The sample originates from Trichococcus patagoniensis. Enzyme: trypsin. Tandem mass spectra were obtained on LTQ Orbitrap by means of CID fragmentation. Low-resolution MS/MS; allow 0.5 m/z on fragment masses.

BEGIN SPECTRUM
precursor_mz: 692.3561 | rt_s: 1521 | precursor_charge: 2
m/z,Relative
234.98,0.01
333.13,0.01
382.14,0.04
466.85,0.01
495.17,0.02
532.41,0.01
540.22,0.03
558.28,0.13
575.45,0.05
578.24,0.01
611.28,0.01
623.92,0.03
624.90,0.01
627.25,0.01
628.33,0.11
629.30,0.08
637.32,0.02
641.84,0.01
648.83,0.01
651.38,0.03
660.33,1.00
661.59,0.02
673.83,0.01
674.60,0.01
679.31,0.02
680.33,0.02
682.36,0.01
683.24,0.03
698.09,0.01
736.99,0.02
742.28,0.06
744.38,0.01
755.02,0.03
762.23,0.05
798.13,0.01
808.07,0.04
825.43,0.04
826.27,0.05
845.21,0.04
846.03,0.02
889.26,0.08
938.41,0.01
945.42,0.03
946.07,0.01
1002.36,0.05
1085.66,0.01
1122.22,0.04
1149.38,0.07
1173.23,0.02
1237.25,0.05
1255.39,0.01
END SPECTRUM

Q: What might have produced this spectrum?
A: SM[+15.9949]FLM[+15.9949]LAPKADK
Match confidence: 0.99

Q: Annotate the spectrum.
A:
y5 558.28
y7 742.28
y8 889.26
y9 1002.36
y10 1149.38
y10²⁺ 575.45
b3 382.14
b6 755.02
b7 826.27
b10 1122.22
b11 1237.25
y5-H2O 540.22
b5-H2O 623.92
b6-H2O 736.99
b7-H2O 808.07
prec-H2O²⁺ 683.24

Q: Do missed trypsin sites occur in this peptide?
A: Missed after K9; count 1.

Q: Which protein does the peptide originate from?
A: Translation initiation factor IF-3 (infC, A0A2T5IQY1), residues 156 to 167.